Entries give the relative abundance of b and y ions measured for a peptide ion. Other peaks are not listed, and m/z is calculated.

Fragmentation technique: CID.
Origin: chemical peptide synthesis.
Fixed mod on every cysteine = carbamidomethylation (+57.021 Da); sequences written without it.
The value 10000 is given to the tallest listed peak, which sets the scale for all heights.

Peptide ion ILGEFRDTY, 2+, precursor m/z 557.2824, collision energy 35
182.081,272 (y1);
227.175,2267 (b2);
283.129,186 (y2);
284.197,253 (b3);
351.166,8 (y5(2+));
358.708,3 (b6(2+));
398.156,56 (y3);
413.239,696 (b4);
416.222,29 (b7(2+));
444.198,465 (y7(2+));
466.745,1177 (b8(2+));
500.740,705 (y8(2+));
554.257,10 (y4);
560.308,2 (b5);
701.325,1993 (y5);
716.409,198 (b6);
830.368,334 (y6);
831.436,403 (b7);
887.389,10000 (y7);
932.484,924 (b8);
1000.473,609 (y8)

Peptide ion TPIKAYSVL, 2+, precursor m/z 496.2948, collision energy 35
199.108,715 (b2);
231.170,908 (y2);
256.166,7 (b5(2+));
312.192,812 (b3);
318.202,399 (y3);
337.697,148 (b6(2+));
340.703,284 (y6(2+));
381.213,461 (b7(2+));
397.245,573 (y7(2+));
430.747,8252 (b8(2+));
440.287,952 (b4);
445.771,5508 (y8(2+));
481.266,479 (y4);
511.324,445 (b5);
552.303,208 (y5);
674.387,2080 (b6);
680.398,1938 (y6);
761.419,3569 (b7);
793.482,2456 (y7);
860.488,10000 (b8);
890.535,278 (y8)

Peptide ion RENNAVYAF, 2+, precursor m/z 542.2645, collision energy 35
166.086,732 (y1);
237.123,1246 (y2);
257.622,2 (b4(2+));
286.151,23 (b2);
342.675,104 (b6(2+));
400.187,2561 (y3);
400.194,2561 (b3);
424.206,2971 (b7(2+));
459.725,10000 (b8(2+));
499.255,316 (y4);
514.237,70 (b4);
570.292,33 (y5);
585.274,372 (b5);
684.335,3967 (y6);
684.342,3967 (b6);
798.378,14 (y7);
847.406,3032 (b7);
918.443,2455 (b8);
927.421,4 (y8)

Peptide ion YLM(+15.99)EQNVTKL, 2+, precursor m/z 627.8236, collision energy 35
260.197,2349 (y2);
277.155,1689 (b2);
361.245,3999 (y3);
416.232,40 (y7(2+));
424.190,1221 (b3);
460.313,972 (y4);
489.750,2554 (y8(2+));
546.292,932 (y9(2+));
553.233,2590 (b4);
562.276,2642 (b9(2+));
574.356,1929 (y5);
681.291,1562 (b5);
702.414,1582 (y6);
795.334,1260 (b6);
831.457,3843 (y7);
894.403,6245 (b7);
978.492,10000 (y8);
995.450,8022 (b8);
1091.577,232 (y9);
1123.545,407 (b9)

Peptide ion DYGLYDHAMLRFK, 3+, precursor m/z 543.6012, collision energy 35
225.645,2 (y3(2+));
279.098,543 (b2);
282.187,5 (y4(2+));
294.181,14 (y2);
336.119,430 (b3);
347.707,3 (y5(2+));
383.226,13 (y6(2+));
432.680,43 (b7(2+));
449.203,206 (b4);
450.282,70 (y3);
451.755,256 (y7(2+));
468.198,9 (b8(2+));
509.269,203 (y8(2+));
533.719,32 (b9(2+));
563.366,42 (y4);
590.800,1298 (y9(2+));
612.266,119 (b5);
647.342,717 (y10(2+));
668.311,65 (b11(2+));
675.853,10000 (y11(2+));
694.407,37 (y5);
727.293,11 (b6);
741.845,27 (b12(2+));
757.385,58 (y12(2+));
765.444,17 (y6);
864.352,5 (b7);
902.503,29 (y7);
935.389,5 (b8);
1017.530,1 (y8);
1066.430,2 (b9);
1179.514,1 (b10);
1180.593,1 (y9)

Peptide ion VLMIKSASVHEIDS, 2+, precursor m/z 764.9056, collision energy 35
213.160,4 (b2);
221.077,31 (y2);
334.161,58 (y3);
344.200,1003 (b3);
372.228,14 (b7(2+));
429.204,379 (y8(2+));
457.284,592 (b4);
463.203,263 (y4);
465.278,210 (b9(2+));
533.807,1254 (b10(2+));
536.767,102 (y10(2+));
585.379,263 (b5);
593.309,365 (y11(2+));
598.329,7168 (b11(2+));
600.262,2408 (y5);
654.871,4075 (b12(2+));
658.829,1284 (y12(2+));
672.411,458 (b6);
699.331,548 (y6);
712.384,10000 (b13(2+));
715.371,410 (y13(2+));
743.448,579 (b7);
786.363,724 (y7);
830.480,269 (b8);
857.400,511 (y8);
929.549,1676 (b9);
944.432,1777 (y9);
1066.608,1066 (b10);
1072.527,1544 (y10);
1185.611,635 (y11);
1195.650,481 (b11);
1308.734,129 (b12);
1316.651,438 (y12);
1423.761,9 (b13);
1429.736,4 (y13)

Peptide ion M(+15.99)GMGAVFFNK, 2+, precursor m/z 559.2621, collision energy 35
205.064,1302 (b2);
261.156,1503 (y2);
336.105,3208 (b3);
363.203,58 (y6(2+));
393.126,501 (b4);
408.224,2150 (y3);
457.234,519 (y8(2+));
464.163,1525 (b5);
555.293,247 (y4);
563.232,69 (b6);
654.361,3108 (y5);
710.300,1099 (b7);
725.398,1399 (y6);
782.420,10000 (y7);
857.368,1313 (b8);
913.460,1256 (y8);
970.482,985 (y9);
971.411,1063 (b9)

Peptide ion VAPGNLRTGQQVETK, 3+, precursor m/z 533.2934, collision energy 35
171.113,503 (b2);
248.160,133 (y2);
268.166,12 (b3);
325.187,12 (b4);
354.711,14 (b7(2+));
366.698,5 (y6(2+));
377.203,3 (y3);
395.209,11 (y7(2+));
433.746,7 (b9(2+));
439.230,7 (b5);
445.733,7 (y8(2+));
497.775,16 (b10(2+));
523.783,80 (y9(2+));
552.314,3 (b6);
561.804,8 (b11(2+));
580.325,21 (y10(2+));
604.330,13 (y5);
611.339,12 (b12(2+));
637.347,80 (y11(2+));
665.857,212 (y12(2+));
675.860,155 (b13(2+));
714.384,10000 (y13(2+));
726.384,14 (b14(2+));
749.902,108 (y14(2+));
789.410,7 (y7);
809.463,3 (b8)

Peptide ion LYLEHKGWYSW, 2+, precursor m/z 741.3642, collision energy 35
277.155,3008 (b2);
292.129,3071 (y2);
390.239,1223 (b3);
421.232,47 (b7(2+));
455.193,1022 (y3);
482.227,1523 (y7(2+));
514.272,555 (b8(2+));
519.281,1290 (b4);
595.803,3726 (b9(2+));
603.291,6436 (y9(2+));
639.319,10000 (b10(2+));
641.272,818 (y4);
656.340,2969 (b5);
684.822,3528 (y10(2+));
698.293,683 (y5)

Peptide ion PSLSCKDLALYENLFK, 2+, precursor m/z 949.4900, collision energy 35
294.181,1045 (y2);
298.176,258 (b3);
385.208,688 (b4);
407.265,1372 (y3);
451.226,214 (b8(2+));
499.271,82 (y8(2+));
521.308,3142 (y4);
543.287,79 (b10(2+));
545.239,1000 (b5);
555.813,76 (y9(2+));
613.327,21 (y10(2+));
624.818,140 (b11(2+));
650.351,3406 (y5);
673.334,4114 (b6);
677.374,333 (y11(2+));
689.340,948 (b12(2+));
746.361,1499 (b13(2+));
757.390,638 (y12(2+));
788.361,4099 (b7);
800.906,4019 (y13(2+));
802.903,2649 (b14(2+));
813.414,9766 (y6);
857.448,5068 (y14(2+));
876.437,1796 (b15(2+));
901.445,9072 (b8);
926.498,9575 (y7);
972.482,4773 (b9);
997.535,7275 (y8);
1085.566,7964 (b10);
1110.619,6797 (y9);
1225.646,10000 (y10);
1248.629,4482 (b11);
1353.741,2944 (y11);
1377.672,3040 (b12);
1491.715,1092 (b13);
1513.772,2462 (y12);
1600.804,2352 (y13);
1604.799,2888 (b14);
1713.888,26 (y14);
1751.867,410 (b15);
1800.920,117 (y15)

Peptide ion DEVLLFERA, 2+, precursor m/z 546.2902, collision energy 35
245.077,2632 (b2);
246.156,795 (y2);
318.179,5 (y5(2+));
344.145,3672 (b3);
374.721,40 (y6(2+));
375.199,2046 (y3);
424.255,510 (y7(2+));
457.229,3699 (b4);
501.766,10000 (b8(2+));
522.267,7036 (y4);
570.313,3862 (b5);
635.351,5078 (y5);
717.382,1241 (b6);
748.435,4502 (y6);
846.424,579 (b7);
847.504,1699 (y7);
1002.525,71 (b8)